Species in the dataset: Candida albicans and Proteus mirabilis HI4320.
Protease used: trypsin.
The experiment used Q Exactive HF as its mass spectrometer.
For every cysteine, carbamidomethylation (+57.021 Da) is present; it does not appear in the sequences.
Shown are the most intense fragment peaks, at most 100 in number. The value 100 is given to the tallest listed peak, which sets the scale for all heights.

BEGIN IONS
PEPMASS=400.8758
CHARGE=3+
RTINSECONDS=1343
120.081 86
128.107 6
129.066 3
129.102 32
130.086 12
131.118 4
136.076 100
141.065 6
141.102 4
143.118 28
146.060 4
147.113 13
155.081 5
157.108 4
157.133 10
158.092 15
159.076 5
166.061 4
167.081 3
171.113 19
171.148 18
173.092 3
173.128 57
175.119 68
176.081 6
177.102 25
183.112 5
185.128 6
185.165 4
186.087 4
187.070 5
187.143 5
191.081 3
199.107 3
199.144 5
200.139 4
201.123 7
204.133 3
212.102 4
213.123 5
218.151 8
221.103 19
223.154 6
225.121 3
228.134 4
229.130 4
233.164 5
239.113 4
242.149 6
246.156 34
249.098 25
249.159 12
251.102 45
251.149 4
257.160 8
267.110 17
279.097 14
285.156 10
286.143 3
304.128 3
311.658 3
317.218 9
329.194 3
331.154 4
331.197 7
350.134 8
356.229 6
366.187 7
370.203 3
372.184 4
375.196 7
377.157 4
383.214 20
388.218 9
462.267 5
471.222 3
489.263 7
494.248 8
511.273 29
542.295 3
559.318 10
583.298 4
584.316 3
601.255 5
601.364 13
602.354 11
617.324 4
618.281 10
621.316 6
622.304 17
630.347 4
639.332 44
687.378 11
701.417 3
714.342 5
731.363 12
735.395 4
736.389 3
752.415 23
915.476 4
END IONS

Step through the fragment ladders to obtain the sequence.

With m/z 400.8758 and charge 3+, the precursor has a neutral mass of 1199.606 Da.

y series, read from the C-terminus, beginning at water plus a proton (19.018):
y1 175.119: +156.101 = R
y2 246.156: +71.037 = A
y3 383.214: +137.058 = H
y4 511.273: +128.059 = Q
y5 639.332: +128.059 = Q
y6 752.415: +113.083 = L/I
y7 915.476: +163.061 = Y
What remains between the final y ion and the whole peptide (MH+)? 285.14 = tentatively E + R, or V + W, order unknown

b ladder from the N-terminus, baseline proton = 1.007:
b2 171.113: +170.106 = tentatively A + V, or G + L/I, order unknown
b3 286.143: +115.030 = D

What the steps support is [170.106]DYLQQHAR; they leave the rest open. L stands for leucine or isoleucine, which have the same mass.

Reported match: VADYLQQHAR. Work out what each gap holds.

170.106: VA, 170.106 by calculation
Its calculated mass is 1199.605 Da, and the precursor gives 1199.606.

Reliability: 99%
Assignments: 136.08 (imm. Y), 175.12 (y1+), 639.33 (y5+), 246.16 (y2+), 511.27 (y4+), 143.12 (a2+), 752.42 (y6+), 383.21 (y3+), 171.11 (b2+), 622.30 (y5-NH3+), 158.09 (y1-NH3+), 350.13 (ADY internal), 494.25 (y4-NH3+), 366.19 (y3-NH3+), 915.48 (y7+), 157.11 (y1-H2O+), 229.13 (y2-NH3+), 735.40 (y6-NH3+), 311.66 (y5-NH3++), 286.14 (b3+)
Further peaks fit a co-eluting peptide: VVLTGPSK/2 at m/z 400.75, with 147.11 (y1+), 199.14 (b2+), 331.20 (y3+), 388.22 (y4+), 489.26 (y5+), 602.35 (y6+), 701.42 (y7+)